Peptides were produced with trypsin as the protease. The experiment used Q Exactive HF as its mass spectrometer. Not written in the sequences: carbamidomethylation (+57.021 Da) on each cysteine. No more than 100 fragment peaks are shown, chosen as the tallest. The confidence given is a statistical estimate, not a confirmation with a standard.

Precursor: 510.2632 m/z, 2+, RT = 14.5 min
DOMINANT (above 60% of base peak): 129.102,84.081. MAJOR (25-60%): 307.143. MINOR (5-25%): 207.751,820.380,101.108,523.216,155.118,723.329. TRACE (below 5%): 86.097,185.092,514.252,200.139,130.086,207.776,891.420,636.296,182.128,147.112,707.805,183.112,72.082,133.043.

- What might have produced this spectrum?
  * KAPSITDCK (99%)

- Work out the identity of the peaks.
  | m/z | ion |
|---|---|
| 84.081 | imm K-NH3 |
| 86.097 | imm L/I |
| 101.108 | a1 |
| 129.102 | y1-H2O |
| 130.086 | y1-NH3 |
| 133.043 | imm C(cam) |
| 147.112 | y1 |
| 182.128 | b2-H2O |
| 183.112 | b2-NH3 |
| 200.139 | b2 |
| 307.143 | y2 |
| 523.216 | y4 |
| 636.296 | y5 |
| 723.329 | y6 |
| 820.380 | y7 |
| 891.420 | y8 |

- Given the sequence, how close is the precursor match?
  Calculated m/z: 510.2631; error: +0.1 ppm.

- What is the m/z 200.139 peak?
  At m/z 200.139 the ion is b2, which denotes the first 2 residues (KA), charge 1+.

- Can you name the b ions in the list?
  b2.